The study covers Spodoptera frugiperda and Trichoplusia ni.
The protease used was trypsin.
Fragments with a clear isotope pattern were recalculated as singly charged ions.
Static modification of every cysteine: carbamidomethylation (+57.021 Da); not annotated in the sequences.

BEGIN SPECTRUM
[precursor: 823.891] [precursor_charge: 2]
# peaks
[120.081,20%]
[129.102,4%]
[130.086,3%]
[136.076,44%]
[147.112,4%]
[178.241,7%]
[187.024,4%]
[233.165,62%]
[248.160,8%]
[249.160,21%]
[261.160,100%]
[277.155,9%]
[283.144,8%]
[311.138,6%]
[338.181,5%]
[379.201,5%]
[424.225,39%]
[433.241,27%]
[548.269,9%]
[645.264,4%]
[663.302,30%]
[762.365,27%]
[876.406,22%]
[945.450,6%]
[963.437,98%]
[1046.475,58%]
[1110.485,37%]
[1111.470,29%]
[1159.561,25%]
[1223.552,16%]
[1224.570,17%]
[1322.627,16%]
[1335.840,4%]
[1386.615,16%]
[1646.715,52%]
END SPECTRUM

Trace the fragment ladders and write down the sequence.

Precursor m/z 823.891 at 2+ works out to 1645.767 Da neutral mass.

The y-ion series, read from the C-terminus, with a start of 19.018 (water plus a proton):
y1 147.112: +128.094 = K
y2 248.160: +101.048 = T
y4 433.241: +185.081 = tentatively A + N, or G + Q, order unknown
y5 548.269: +115.028 = D
y6 663.302: +115.033 = D
y7 762.365: +99.063 = V
y8 876.406: +114.041 = N
y9 963.437: +87.031 = S
y10 1110.485: +147.048 = M(+15.99)
y11 1223.552: +113.067 = L/I
y12 1386.615: +163.063 = Y
MH+ exceeds the last y ion by 260.16, corresponding to tentatively F + L/I, order unknown

b series read N-terminus first; origin at a proton (1.007):
b2 261.160: +260.153 = tentatively F + L/I, order unknown
b3 424.225: +163.065 = Y

These singly charged ions give only part of the sequence: (260.153 Da)YLM(+15.99)SNVDD(185.081 Da)TK. L = Leu or Ile.

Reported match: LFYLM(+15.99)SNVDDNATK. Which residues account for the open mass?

260.153 = LF (calculated 260.152)
185.081 = NA (calculated 185.080)
Its calculated mass is 1645.766 Da, and the precursor gives 1645.767.

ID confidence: 99%
Fragment matches: immonium F = 120.08; y1-H2O = 129.10; y1-NH3 = 130.09; immonium Y = 136.08; y1 = 147.11; a2 = 233.17; y2 = 248.16; internal YL-CO = 249.16; b2 = 261.16; internal YL = 277.16; internal FY-CO = 283.14; internal FY = 311.14; b3 = 424.23; y4 = 433.24; y5 = 548.27; y6 = 663.30; y7 = 762.37; y8 = 876.41; y9 = 963.44; y10-CH4SO = 1046.48; y10 = 1110.49; y11-CH4SO = 1159.56; y11 = 1223.55; y12-CH4SO = 1322.63; y12 = 1386.62